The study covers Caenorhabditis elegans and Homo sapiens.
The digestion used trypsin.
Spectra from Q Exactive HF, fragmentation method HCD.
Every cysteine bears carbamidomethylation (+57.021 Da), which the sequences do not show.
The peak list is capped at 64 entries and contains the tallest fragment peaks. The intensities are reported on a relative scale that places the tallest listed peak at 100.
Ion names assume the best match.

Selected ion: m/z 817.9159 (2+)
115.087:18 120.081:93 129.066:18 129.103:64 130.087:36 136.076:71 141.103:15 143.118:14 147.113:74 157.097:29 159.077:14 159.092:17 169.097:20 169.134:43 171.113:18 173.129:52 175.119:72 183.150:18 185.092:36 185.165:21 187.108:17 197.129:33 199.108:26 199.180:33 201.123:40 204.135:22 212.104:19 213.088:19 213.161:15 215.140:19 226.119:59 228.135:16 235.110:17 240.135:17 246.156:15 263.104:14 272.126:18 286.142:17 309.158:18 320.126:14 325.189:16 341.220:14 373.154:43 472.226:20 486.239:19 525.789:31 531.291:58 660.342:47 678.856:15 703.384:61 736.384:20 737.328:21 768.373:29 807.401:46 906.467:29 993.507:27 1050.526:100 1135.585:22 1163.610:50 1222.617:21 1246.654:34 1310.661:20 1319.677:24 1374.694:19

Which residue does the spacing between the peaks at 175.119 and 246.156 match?
They sit 71.037 apart, and that matches alanine (A) (residue mass 71.037).

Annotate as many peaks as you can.
imm. F	120.081
a2	169.134
y1	175.119
b2	197.129
y2	246.156
int PTS	286.142
b3	325.189
int PQM[Oxidation]	373.154
b4	472.226
int PQM[Oxidation]I	486.239
y5	531.291
y6	660.342
y14-CH4SO++	736.384
y14++	768.373
y7	807.401
y8	906.467
y9	993.507
y10	1050.526
y11	1163.610
y12-CH4SO	1246.654
y12	1310.661

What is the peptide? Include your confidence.
1. VPQM[Oxidation]IGSVFEPTSAR: very strong

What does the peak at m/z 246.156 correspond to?
m/z 246.156 represents y2, namely the last 2 residues (AR), charge 1+.

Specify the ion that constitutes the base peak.
The ion y10 accounts for m/z 1050.526: the last 10 residues (GSVFEPTSAR), charge 1+.

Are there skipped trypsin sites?
None.

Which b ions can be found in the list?
b2, b3 and b4.